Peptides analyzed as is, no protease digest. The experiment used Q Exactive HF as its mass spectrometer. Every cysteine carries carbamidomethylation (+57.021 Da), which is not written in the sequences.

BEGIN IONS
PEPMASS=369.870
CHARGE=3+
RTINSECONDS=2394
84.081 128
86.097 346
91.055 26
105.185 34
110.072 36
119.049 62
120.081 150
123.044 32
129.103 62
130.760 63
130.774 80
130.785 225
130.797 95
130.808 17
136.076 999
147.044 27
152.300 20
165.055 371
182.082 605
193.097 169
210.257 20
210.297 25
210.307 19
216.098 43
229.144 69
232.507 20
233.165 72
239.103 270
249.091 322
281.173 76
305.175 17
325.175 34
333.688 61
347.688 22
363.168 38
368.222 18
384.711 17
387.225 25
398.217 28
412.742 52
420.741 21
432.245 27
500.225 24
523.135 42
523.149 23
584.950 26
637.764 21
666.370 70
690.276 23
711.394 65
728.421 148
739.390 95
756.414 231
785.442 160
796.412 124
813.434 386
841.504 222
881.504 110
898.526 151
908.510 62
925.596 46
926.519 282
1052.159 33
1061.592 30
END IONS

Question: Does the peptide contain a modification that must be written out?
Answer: No modification to report.

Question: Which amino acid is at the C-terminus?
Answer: Tyrosine, Y.

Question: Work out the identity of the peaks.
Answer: K-NH3 immonium at 84.081, L/I immonium at 86.097, H immonium at 110.072, F immonium at 120.081, b2²⁺ at 129.103, Y immonium at 136.076, y1 at 182.082, int SQ at 216.098, y2 at 239.103, b5²⁺ at 305.175, int SQF at 363.168, int HSQF at 500.225, a6 at 728.421, b6-NH3 at 739.390, b6 at 756.414, a8 at 898.526, b8-H2O at 908.510, b8 at 926.519

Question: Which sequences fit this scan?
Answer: KKHSQFIGY
ID confidence: 99%

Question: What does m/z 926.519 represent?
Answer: m/z 926.519 is b8: the first 8 residues (KKHSQFIG), charge 1+.